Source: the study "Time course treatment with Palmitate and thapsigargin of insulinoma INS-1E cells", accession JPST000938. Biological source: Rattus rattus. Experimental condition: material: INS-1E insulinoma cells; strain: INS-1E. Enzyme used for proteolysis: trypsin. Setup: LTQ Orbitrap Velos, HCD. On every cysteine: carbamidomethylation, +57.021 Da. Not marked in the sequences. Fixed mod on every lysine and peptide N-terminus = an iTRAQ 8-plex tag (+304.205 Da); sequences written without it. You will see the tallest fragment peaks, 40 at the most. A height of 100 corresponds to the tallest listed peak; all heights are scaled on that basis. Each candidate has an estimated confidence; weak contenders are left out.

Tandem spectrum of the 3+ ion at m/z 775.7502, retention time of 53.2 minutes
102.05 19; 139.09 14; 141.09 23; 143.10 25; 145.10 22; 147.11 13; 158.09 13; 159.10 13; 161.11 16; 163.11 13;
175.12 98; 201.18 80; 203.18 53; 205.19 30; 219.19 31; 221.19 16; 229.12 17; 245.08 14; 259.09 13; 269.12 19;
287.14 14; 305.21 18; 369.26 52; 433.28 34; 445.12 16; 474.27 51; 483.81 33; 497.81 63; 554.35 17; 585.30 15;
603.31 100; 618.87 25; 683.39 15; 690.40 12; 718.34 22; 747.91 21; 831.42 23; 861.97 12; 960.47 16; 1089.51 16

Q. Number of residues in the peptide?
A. Number of residues: 14.

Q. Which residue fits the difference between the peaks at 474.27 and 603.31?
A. The residue mass of glutamate (E) is 129.04, which matches the gap of 129.04.

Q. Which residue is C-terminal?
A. It is arginine (R).

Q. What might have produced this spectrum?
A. KQELEEELDEAVER
Chance of being right: 99%

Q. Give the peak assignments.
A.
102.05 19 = imm(E); 139.09 14 = none; 141.09 23 = none; 143.10 25 = none; 145.10 22 = none; 147.11 13 = none; 158.09 13 = y1-NH3; 159.10 13 = none; 161.11 16 = none; 163.11 13 = none;
175.12 98 = y1; 201.18 80 = none; 203.18 53 = none; 205.19 30 = none; 219.19 31 = none; 221.19 16 = none; 229.12 17 = y4-NH3 2+; 245.08 14 = DE internal; 259.09 13 = EE internal; 269.12 19 = none;
287.14 14 = y2-NH3; 305.21 18 = whole tag; 369.26 52 = b1 2+; 433.28 34 = b2 2+; 445.12 16 = none; 474.27 51 = y4; 483.81 33 = none; 497.81 63 = b3 2+; 554.35 17 = b4 2+; 585.30 15 = y5-H2O;
603.31 100 = y5; 618.87 25 = b5 2+; 683.39 15 = b6 2+; 690.40 12 = none; 718.34 22 = y6; 747.91 21 = b7 2+; 831.42 23 = y7; 861.97 12 = b9 2+; 960.47 16 = y8; 1089.51 16 = y9